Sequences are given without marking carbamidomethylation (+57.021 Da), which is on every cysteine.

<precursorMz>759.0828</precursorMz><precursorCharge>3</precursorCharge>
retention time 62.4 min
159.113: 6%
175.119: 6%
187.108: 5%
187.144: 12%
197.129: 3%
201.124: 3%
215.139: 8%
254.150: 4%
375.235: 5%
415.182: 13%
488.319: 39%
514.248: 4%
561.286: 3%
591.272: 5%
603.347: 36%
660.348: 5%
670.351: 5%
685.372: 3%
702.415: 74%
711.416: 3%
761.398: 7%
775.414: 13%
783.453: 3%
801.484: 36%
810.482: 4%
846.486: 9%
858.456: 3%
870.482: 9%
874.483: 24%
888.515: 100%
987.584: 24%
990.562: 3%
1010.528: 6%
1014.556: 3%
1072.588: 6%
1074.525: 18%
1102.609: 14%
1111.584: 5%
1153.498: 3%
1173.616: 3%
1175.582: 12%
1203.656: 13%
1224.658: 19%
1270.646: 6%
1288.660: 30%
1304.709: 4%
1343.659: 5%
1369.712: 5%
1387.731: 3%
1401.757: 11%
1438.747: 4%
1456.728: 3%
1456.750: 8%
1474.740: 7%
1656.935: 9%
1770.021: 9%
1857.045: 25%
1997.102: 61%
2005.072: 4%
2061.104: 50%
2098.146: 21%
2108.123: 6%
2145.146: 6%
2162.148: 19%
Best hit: LTGM[Oxidation]SLRVPTTDVSVVDLTVR
Match confidence: confident
Calculated monoisotopic mass: 2274.2253 Da | Bond coverage: 18 of 20 | From protein: Glyceraldehyde-3-phosphate dehydrogenase (TDH3, Q5ADM7) | Order not shown by the fragments: G3-M4, T19-V20
Peak annotations: 159.113: int VS-CO, 175.119: y1, 187.108: int VS, 187.144: a2, 197.129: b2-H2O, 201.124: int SL, 215.139: b2, 254.150: b3-H2O, 375.235: y3, 415.182: int PTTD, 488.319: y4, 514.248: int PTTDV, 603.347: y5, 702.415: y6, 711.416: b7-CH4SO, 775.414: b7, 801.484: y7, 810.482: b8-CH4SO, 846.486: a8, 874.483: b8, 888.515: y8, 987.584: y9, 1072.588: b10, 1102.609: y10, 1203.656: y11, 1224.658: b12-CH4SO, 1270.646: b12-H2O, 1288.660: b12, 1304.709: y12, 1369.712: b13-H2O, 1387.731: b13, 1401.757: y13, 1456.750: b14-H2O, 1656.935: y15, 1770.021: y16, 1857.045: y17, 1997.102: y19-CH4SO, 2061.104: y19, 2098.146: y20-CH4SO, 2162.148: y20

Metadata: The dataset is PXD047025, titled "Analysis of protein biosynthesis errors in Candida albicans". Sample: Candida albicans. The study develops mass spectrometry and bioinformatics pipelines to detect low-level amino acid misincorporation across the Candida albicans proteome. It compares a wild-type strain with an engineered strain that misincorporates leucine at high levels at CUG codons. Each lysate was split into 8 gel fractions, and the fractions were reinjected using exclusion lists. Protein digestion was performed with trypsin. Data acquired on Q Exactive.